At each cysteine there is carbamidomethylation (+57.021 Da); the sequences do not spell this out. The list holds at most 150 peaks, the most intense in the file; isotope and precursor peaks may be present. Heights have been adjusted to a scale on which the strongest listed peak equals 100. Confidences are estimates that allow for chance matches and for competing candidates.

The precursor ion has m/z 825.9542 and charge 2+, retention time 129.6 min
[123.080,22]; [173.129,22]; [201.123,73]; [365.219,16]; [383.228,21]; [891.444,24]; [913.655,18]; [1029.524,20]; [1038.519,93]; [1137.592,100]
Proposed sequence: TVLSIVFTSGLTDAAR, good
Mods: none; Molecular formula: C73H123N19O24; Calculated monoisotopic mass: 1649.8988 Da; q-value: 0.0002; Protein: Flagellar associated protein (CHLRE_12g487700v5, A0A2K3D2B3); Species: Chlamydomonas reinhardtii; Precursor neutral mass: 1649.894 Da
Ion assignments: 173.129 = a(2); 201.123 = b(2); 383.228 = b(4)-H2O; 891.444 = y(9); 1038.519 = y(10); 1137.592 = y(11)

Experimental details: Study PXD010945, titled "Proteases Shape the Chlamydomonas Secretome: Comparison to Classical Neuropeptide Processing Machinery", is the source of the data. The biological material was derived from Chlamydomonas reinhardtii. Soluble secretome of mating Chlamydomonas reinhardtii gametes (plus and minus mixed) was analysed to find proteases and cleaved extracellular matrix proteins such as pherophorins. Proteins were fractionated by SDS-PAGE gel slices and identified by LC-MS/MS. Runs are replicate secretome preparations without a comparison between conditions. Recorded for this sample: material: soluble secretome of mating gametes; extract: SDS-PAGE gel slice, tryptic digest. Digestion: trypsin. Instrument of acquisition: Orbitrap Fusion.